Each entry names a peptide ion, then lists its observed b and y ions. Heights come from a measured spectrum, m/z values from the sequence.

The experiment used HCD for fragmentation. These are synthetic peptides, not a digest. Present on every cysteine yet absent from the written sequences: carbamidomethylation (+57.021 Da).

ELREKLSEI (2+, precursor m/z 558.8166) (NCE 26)
132.102  9.0 <y(1)>,
243.134  36.0 <b(2)>,
261.145  10.0 <y(2)>,
348.177  14.0 <y(3)>,
385.232  6.0 <b(6)++>,
399.235  6.0 <b(3)>,
428.748  14.0 <b(7)++>,
437.753  7.0 <y(7)++>,
461.261  8.0 <y(4)>,
493.269  100.0 <b(8)++>,
494.295  66.0 <y(8)++>,
528.278  4.0 <b(4)>,
589.356  4.0 <y(5)>,
656.373  20.0 <b(5)>,
718.398  5.0 <y(6)>,
769.457  50.0 <b(6)>,
856.489  31.0 <b(7)>,
985.531  11.0 <b(8)>

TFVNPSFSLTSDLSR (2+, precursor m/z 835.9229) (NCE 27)
175.119  1.0 <y(1)>,
249.123  51.0 <b(2)>,
262.151  3.0 <y(2)>,
348.192  17.0 <b(3)>,
375.235  5.0 <y(3)>,
462.235  12.0 <b(4)>,
490.262  2.0 <y(4)>,
577.294  6.0 <y(5)>,
605.309  38.0 <y(11)++>,
662.331  15.0 <y(12)++>,
678.342  13.0 <y(6)>,
711.865  1.0 <y(13)++>,
791.426  7.0 <y(7)>,
793.388  2.0 <b(7)>,
878.458  26.0 <y(8)>,
1025.526  14.0 <y(9)>,
1112.558  12.0 <y(10)>,
1209.611  100.0 <y(11)>,
1323.654  33.0 <y(12)>,
1422.722  12.0 <y(13)>

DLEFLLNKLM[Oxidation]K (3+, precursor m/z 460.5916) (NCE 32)
147.113  47.4 <y(1)>,
229.118  68.4 <b(2)>,
294.148  36.8 <y(2)>,
358.161  10.5 <b(3)>,
381.731  36.8 <y(6)++>,
407.232  21.1 <y(3)>,
438.273  42.1 <y(7)++>,
511.807  42.1 <y(8)++>,
535.327  68.4 <y(4)>,
576.328  42.1 <y(9)++>,
649.370  79.0 <y(5)>,
762.454  100.0 <y(6)>,
875.538  42.1 <y(7)>

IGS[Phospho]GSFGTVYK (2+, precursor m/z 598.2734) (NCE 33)
147.113  61.0 <y(1)>,
171.113  38.0 <b(2)>,
310.176  100.0 <y(2)>,
338.111  18.0 <b(3)>,
409.245  29.0 <y(3)>,
510.292  20.0 <y(4)>,
567.314  74.0 <y(5)>,
714.382  62.0 <y(6)>,
801.414  34.0 <y(7)>,
858.436  39.0 <y(8)>,
1025.434  12.0 <y(9)>,
1082.455  17.0 <y(10)>

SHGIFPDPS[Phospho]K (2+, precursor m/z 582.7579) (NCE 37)
147.113  15.0 <y(1)>,
225.098  100.0 <b(2)>,
282.120  60.0 <b(3)>,
395.204  34.0 <b(4)>,
411.164  3.0 <y(3)>,
542.272  22.0 <b(5)>,
623.244  2.0 <y(5)>,
639.325  3.0 <b(6)>,
754.352  13.0 <b(7)>

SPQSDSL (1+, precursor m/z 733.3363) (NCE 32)
185.092  80.0 <b(2)>,
219.134  31.0 <y(2)>,
313.151  83.0 <b(3)>,
400.183  47.0 <b(4)>,
515.210  100.0 <b(5)>,
549.251  17.0 <y(5)>,
602.242  48.0 <b(6)>,
646.304  86.0 <y(6)>

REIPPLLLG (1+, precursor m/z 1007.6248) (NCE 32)
286.151  20.0 <b(2)>,
399.235  35.0 <b(3)>,
496.288  4.0 <b(4)>,
512.344  5.0 <y(5)>,
609.397  100.0 <y(6)>,
706.425  5.0 <b(6)>,
722.481  4.0 <y(7)>,
819.509  9.0 <b(7)>,
932.593  17.0 <b(8)>

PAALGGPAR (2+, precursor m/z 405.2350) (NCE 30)
169.097  54.0 <b(2)>,
175.119  7.0 <y(1)>,
240.134  52.0 <b(3)>,
285.672  3.0 <y(6)++>,
343.209  3.0 <y(3)>,
353.218  4.0 <b(4)>,
400.230  10.0 <y(4)>,
457.252  73.0 <y(5)>,
467.261  1.0 <b(6)>,
570.336  44.0 <y(6)>,
641.373  100.0 <y(7)>,
712.410  78.0 <y(8)>

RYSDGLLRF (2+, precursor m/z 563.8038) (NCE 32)
166.086  10.0 <y(1)>,
320.172  3.0 <b(2)>,
322.187  3.0 <y(2)>,
407.204  2.0 <b(3)>,
481.264  36.0 <b(8)++>,
522.231  97.0 <b(4)>,
579.252  13.0 <b(5)>,
605.377  100.0 <y(5)>,
692.336  43.0 <b(6)>,
720.404  5.0 <y(6)>,
805.420  27.0 <b(7)>,
807.436  17.0 <y(7)>,
970.499  27.0 <y(8)>